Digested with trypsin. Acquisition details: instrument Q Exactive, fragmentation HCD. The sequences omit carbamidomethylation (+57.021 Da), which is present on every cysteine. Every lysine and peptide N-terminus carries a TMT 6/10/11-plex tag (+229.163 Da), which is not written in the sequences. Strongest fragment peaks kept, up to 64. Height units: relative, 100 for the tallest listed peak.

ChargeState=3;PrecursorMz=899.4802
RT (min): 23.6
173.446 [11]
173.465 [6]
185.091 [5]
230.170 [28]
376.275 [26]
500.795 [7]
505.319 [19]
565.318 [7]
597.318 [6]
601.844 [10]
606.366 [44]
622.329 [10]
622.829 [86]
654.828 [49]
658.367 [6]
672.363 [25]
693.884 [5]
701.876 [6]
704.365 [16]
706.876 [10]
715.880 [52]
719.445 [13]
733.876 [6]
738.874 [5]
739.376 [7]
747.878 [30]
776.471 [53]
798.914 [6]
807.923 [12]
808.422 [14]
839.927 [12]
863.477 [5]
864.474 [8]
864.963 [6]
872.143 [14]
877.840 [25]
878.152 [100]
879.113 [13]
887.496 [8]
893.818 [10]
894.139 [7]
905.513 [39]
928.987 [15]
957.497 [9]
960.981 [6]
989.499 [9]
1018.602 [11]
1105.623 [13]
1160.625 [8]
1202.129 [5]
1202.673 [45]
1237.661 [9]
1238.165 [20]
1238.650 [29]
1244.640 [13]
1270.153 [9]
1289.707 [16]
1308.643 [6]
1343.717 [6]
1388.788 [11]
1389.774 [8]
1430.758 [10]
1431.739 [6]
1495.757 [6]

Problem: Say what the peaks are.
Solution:
  376.275 y1 +K
  505.319 y2 +E
  606.366 y3 +T
  719.445 y4 +L
  776.471 y5 +G
  905.513 y6 +E
  1018.602 y7 +L
  1105.623 y8 +S
  1202.673 y9 +P
  601.844 y9++
  1289.707 y10 +S
  1388.788 y11 +V
  1160.625 y17++
  597.318 b6++
  1308.643 b7 +D
  654.828 b7++
  704.365 b8++ +V
  747.878 b9++ +S
  839.927 b11++ +PS
  960.981 b13++ +LE
  989.499 b14++ +G
  887.496 y6-H2O
  500.795 y7-H2O++
  807.923 y13-H2O++
  808.422 y13-NH3++
  1343.717 b8-CH4SO
  1430.758 b9-CH4SO
  738.874 b9-H2O++
  739.376 b9-NH3++
  878.152 p-CH4SO+++
  893.818 p-NH3+++
  185.091 internal-SP
  230.170 cleaved tag

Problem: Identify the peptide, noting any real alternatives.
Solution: M[Oxidation]SKNEEDVSPSLEGLTEK
Estimated probability: 0.99

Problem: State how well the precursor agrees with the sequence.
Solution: Calc. m/z 899.4804, error -0.3 ppm.

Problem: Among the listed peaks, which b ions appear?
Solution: b6, b7, b8, b9, b11, b13 and b14.